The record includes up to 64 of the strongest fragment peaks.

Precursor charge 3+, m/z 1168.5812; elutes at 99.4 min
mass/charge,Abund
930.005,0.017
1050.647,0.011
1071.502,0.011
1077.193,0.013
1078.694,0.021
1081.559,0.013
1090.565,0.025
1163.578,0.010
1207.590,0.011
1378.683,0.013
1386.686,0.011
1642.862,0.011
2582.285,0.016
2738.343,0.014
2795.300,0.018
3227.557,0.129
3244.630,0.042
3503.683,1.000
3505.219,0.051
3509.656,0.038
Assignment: YLPEVM(+15.99)GDGLANQINNPEVEVDITKPDM(+15.99)TIR - 0.60; or ESFFRVVPQFVVFYLIYTWGTEEFERSK - 0.10
Different peptides fit this precursor.
Observed mass: 3502.722 Da
Assignments under the best match:
3503.68	parent
3227.56	y29
2738.34	b25-H2O
1378.68	b25²⁺

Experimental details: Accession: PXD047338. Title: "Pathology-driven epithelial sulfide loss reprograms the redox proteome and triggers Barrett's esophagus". Species sampled: Homo sapiens. The sample: material: esophageal biopsy. Enzymatic digestion was performed using trypsin. The spectra were recorded on timsTOF Pro 2.